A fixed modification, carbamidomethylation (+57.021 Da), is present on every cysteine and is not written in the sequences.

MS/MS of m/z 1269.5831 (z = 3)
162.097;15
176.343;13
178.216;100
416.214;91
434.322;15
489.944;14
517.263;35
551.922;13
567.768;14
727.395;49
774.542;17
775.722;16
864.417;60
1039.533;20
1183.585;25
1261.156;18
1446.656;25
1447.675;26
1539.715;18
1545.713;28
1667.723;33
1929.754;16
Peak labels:
416.214  y4
864.417  y18-H2O^2+
727.395  y7
517.263  y5
1545.713  b14
1446.656  b13
1183.585  y12
1039.533  y10
1539.715  y16-H2O
Likeliest peptide: LRDTESGWDDTAVVNDLSSTSSGTESGPQSPLTPDGK - 0.60
Precursor neutral mass: 3805.727 Da

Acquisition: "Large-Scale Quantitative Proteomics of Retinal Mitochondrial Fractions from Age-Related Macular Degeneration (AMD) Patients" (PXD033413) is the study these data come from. Taxon: Homo sapiens. Experimental condition: material: retinal pigment epithelium, organelle-enriched fraction; clinical group: early AMD (Minnesota Grading System stage 2). Digestion: trypsin. The peptides were measured on Orbitrap Fusion Lumos.